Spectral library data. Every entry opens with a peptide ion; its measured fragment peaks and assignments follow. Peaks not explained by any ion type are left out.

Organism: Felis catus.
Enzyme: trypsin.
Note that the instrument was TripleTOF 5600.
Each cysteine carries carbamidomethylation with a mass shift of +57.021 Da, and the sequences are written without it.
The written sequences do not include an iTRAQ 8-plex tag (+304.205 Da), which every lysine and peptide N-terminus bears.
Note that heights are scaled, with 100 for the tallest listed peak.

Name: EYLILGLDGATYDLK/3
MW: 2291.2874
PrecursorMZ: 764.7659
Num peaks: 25
136.076 18 imm Y
143.116 9 int LG-CO
171.113 7 int LG
173.055 3 int DG
201.123 7 int LD-CO
229.115 4 int LD
244.091 4 int DGA
305.208 8 tag ion
406.259 4 a1
434.249 36 b1
451.314 36 y1
564.396 32 y2
569.319 12 a2
597.311 60 b2
679.419 18 y3
682.407 17 a3
710.398 100 b3
795.485 5 a4
823.490 66 b4
842.480 12 y4
936.560 18 b5
943.534 8 y5
993.604 10 b6
1071.609 4 y7
1221.678 3 b8
Match probability: 0.99

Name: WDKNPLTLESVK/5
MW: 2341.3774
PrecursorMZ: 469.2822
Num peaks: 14
159.092 30 imm W
294.181 15 int PLT-H2O
305.211 34 tag ion
312.192 8 int PLT
451.316 100 y1
463.297 7 a1
491.296 7 b1
547.333 12 y7++
550.385 6 y2
606.316 20 b2
637.417 7 y3
662.378 8 int DKN
1038.617 20 b3
1152.661 50 b4
Match probability: 0.99

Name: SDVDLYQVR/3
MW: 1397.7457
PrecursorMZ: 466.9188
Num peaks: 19
101.072 7 imm Q
136.076 71 imm Y
158.093 23 y1-NH3
175.119 48 y1
257.161 13 y2-NH3
274.189 14 y2
292.130 19 int YQ
305.215 11 tag ion
384.234 7 y3-H2O
385.213 12 y3-NH3
392.250 13 b1
402.246 33 y3
489.258 17 b2-H2O
507.269 100 b2
565.320 43 y4
578.350 5 a3
678.391 32 y5
721.369 31 b4
793.420 23 y6
Match probability: 0.99

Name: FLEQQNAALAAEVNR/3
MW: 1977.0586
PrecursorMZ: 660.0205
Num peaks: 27
101.072 7 imm Q
157.135 8 int AL-CO
158.094 11 y1-NH3
175.120 38 y1
185.129 13 int AL
201.087 6 int AE
243.110 7 int QN
256.165 10 int AAL
257.126 9 int QQ
272.131 21 y2-NH3
305.212 12 tag ion
371.204 10 y3-NH3
388.233 13 y3
424.284 19 a1
452.279 100 b1
517.272 10 y4
537.371 8 a2
565.365 60 b2
588.315 43 y5
694.408 53 b3
772.440 27 y7
822.455 23 b4
843.456 33 y8
914.511 9 y9
1064.557 11 b6
1118.582 7 b7-NH3
1135.607 16 b7
Match probability: 0.99